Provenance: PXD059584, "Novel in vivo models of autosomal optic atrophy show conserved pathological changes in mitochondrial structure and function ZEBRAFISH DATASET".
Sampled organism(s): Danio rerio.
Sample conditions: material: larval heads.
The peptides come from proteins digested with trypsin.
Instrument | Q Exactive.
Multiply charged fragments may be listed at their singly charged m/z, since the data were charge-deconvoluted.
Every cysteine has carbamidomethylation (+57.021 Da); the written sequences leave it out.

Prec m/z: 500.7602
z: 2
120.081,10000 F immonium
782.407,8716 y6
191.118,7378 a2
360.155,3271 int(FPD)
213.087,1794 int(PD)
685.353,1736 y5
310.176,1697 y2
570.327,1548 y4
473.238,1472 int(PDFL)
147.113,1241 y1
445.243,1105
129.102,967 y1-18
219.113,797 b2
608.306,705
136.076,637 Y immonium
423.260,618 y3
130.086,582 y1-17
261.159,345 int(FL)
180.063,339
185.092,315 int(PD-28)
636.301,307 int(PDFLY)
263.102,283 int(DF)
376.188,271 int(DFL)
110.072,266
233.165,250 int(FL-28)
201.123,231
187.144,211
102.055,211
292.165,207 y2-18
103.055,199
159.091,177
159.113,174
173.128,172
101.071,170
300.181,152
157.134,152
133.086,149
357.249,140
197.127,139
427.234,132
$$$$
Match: AFPDFLYK (0.99)
PTMs: none; Error: -0.7 ppm; Matched intensity: 90%; Bonds covered: 6 of 7; Protein's organism: Danio rerio; Neutral mass: 999.506 Da; Order not fixed by the main ion series: A1-F2